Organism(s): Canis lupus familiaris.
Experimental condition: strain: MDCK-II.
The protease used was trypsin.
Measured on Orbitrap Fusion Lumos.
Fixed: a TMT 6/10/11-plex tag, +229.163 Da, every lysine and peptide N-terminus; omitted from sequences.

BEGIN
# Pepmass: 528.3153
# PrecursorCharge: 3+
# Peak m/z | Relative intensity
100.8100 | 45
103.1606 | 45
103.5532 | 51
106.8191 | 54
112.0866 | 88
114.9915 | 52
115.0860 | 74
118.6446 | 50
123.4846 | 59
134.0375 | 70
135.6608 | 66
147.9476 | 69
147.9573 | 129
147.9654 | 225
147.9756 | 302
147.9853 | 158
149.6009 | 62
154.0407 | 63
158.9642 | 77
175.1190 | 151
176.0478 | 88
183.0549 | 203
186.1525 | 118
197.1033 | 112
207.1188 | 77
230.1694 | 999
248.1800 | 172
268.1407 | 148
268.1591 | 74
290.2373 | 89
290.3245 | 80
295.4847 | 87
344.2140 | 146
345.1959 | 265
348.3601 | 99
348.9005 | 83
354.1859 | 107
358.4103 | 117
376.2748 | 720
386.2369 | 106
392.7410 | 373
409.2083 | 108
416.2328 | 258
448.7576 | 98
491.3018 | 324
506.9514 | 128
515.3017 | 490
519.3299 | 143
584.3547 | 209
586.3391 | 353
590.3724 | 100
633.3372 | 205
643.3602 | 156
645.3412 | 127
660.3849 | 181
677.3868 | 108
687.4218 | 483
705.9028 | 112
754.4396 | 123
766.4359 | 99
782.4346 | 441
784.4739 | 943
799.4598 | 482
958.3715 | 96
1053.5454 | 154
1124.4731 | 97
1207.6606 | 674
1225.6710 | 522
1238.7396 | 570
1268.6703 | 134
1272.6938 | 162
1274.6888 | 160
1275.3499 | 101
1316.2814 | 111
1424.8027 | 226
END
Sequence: DAVAGRPPVDK (secure)
Modifications: only the fixed ones
Formula: C64[13C]8H121N17[15N]2O20
Calculated monoisotopic mass: 1581.9244 Da
Precursor error: -0.2 ppm
Share of listed intensity explained: 56%
From protein: Atlastin GTPase 3 (ATL3, A0A8C0RFK5)
Precursor neutral mass: 1581.924 Da
Assigned peaks: y1 +K = 376.2748 | y2 +D = 491.3018 | y3 +V = 590.3724 | y4 +P = 687.4218 | y4++ = 344.2140 | y5 +P = 784.4739 | y5++ = 392.7410 | y9++ = 584.3547 | y10 +A = 1238.7396 | b1 +D = 345.1959 | b2 +A = 416.2328 | b3 +V = 515.3017 | b4 +A = 586.3391 | b5 +G = 643.3602 | b6 +R = 799.4598 | b7++ +P = 448.7576 | b10 +PVD = 1207.6606 | b6-NH3 = 782.4346 | PPVD internal = 409.2083 | immonium R-NH3 = 112.0866 | tag ion = 230.1694